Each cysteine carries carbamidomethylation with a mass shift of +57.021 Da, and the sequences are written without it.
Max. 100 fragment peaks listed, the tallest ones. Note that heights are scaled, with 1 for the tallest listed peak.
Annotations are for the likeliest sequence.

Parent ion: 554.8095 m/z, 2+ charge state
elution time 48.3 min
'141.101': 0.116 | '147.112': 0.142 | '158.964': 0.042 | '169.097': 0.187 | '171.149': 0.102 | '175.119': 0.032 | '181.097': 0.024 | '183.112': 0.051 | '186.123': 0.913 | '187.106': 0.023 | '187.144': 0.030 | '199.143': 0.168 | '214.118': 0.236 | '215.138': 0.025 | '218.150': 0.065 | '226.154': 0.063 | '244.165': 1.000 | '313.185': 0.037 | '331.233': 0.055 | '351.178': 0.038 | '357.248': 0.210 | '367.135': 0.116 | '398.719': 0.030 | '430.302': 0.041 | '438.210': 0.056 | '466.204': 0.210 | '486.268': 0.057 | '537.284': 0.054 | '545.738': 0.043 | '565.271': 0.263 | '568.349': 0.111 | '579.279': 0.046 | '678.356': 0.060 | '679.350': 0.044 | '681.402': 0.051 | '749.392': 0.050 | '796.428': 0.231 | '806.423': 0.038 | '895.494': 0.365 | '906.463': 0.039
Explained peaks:
147.112 → y1
186.123 → a2
214.118 → b2
218.150 → y2
313.185 → b3
331.233 → y3
351.178 → int(NHV)
367.135 → int(DNH)
398.719 → y7++
430.302 → y4
466.204 → int(VDNH)
681.402 → y6
796.428 → y7
895.494 → y8
Peptide candidates: {"NVVDNHVLAK": "confident"}
Calculated mass: 1107.6037 Da | Intensity explained: 46% | Backbone bonds with an ion: 7 of 9 | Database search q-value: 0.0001 | From protein: General secretion pathway protein F (B9G79_10895, A0A1Z3N9B3)

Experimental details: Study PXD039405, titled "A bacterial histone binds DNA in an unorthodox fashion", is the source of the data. Sample details: organism: Bdellovibrio bacteriovorus; material: cells; extract: whole cell extract; method: Q Exactive, HCD, 120 min gradient. Peptides were produced with trypsin as the protease. The spectra were recorded with HCD fragmentation.